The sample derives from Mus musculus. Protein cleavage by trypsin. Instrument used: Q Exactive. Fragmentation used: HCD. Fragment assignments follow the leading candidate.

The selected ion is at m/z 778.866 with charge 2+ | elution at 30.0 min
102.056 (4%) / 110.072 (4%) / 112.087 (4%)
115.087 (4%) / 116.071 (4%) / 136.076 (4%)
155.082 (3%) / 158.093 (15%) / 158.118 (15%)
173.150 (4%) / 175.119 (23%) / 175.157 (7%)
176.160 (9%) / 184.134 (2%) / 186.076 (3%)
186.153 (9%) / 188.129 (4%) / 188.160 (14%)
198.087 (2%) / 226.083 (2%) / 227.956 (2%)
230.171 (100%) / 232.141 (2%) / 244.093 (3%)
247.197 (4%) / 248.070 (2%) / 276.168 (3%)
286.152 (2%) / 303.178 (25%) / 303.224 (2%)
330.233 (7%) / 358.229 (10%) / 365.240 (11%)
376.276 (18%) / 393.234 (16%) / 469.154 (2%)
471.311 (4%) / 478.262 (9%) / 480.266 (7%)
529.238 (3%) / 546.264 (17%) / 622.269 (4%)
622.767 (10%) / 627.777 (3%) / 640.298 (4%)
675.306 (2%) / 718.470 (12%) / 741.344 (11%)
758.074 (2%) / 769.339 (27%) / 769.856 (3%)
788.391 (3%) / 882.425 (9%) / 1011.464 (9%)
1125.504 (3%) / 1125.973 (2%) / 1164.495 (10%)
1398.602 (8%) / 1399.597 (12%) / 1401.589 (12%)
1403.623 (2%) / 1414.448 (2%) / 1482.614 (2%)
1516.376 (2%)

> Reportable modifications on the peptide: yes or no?
Yes, modified as follows: a TMT 6/10/11-plex tag on the N-terminus and carbamidomethylation on C3.

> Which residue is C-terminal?
That is arginine (R).

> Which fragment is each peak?
175.119 y(1) +R; 232.141 y(2) +G; 303.178 y(3) +A; 546.264 y(5) +NE; 675.306 y(6) +E; 788.391 y(7) +I; 1164.495 y(10) +SC(+57.02)E; 393.234 b(1) +(+229.16)-Y; 480.266 b(2) +S; 640.298 b(3) +C(+57.02); 769.339 b(4) +E; 882.425 b(5) +I; 1011.464 b(6) +E; 1125.504 b(7) +N; 158.093 y(1)-NH3; 286.152 y(3)-NH3; 529.238 y(5)-NH3; 365.240 a(1); 741.344 a(4); 769.856 precursor-H2O^2+; 102.056 E immonium; 112.087 R-NH3 immonium; 136.076 Y immonium; 230.171 cleaved tag

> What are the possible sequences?
(+229.16)-YSC(+57.02)EIENEAGR (very high)

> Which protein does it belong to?
Titin (Ttn, A2ASS6), residues 6944 to 6954.